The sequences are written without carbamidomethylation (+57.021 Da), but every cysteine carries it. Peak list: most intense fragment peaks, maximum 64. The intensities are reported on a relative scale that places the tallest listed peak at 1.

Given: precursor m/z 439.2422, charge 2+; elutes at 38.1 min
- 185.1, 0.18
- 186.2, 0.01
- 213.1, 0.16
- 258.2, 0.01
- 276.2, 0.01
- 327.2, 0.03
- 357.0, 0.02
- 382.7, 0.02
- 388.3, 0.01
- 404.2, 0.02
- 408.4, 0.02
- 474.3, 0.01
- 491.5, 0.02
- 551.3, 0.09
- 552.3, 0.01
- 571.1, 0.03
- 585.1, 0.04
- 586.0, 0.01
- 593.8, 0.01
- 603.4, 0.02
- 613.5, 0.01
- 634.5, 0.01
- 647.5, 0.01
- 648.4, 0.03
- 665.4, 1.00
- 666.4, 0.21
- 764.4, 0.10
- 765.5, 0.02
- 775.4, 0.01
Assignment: IVNFQEK (secure, 99%)
Mods: none | Precursor error: -0.8 ppm | Share of listed intensity explained: 86% | Bond coverage: 4 of 6 | From protein: Phosphate acetyltransferase (pta, Q600E9) | Protein's organism: Mesomycoplasma hyopneumoniae | Stretches of unproven order: Q5-K7
Explained peaks: [(551.3, "y4"), (665.4, "y5"), (764.4, "y6"), (213.1, "b2"), (327.2, "b3"), (474.3, "b4"), (648.4, "y5-NH3"), (185.1, "a2"), (552.3, "y4 13C"), (666.4, "y5 13C"), (765.5, "y6 13C")]

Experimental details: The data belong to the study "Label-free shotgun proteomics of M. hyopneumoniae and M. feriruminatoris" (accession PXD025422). The study's record names Mesomycoplasma hyopneumoniae 232 and Mycoplasma feriruminatoris. The sample: strain: 232; material: cells; medium: Hayflick medium without glucose with 0.5% sodium pyruvate; time: 48 h growth. The proteins were cleaved with trypsin. Acquired on LTQ Orbitrap Velos with CID. Fragment masses are of low resolution, good to about 0.5 m/z.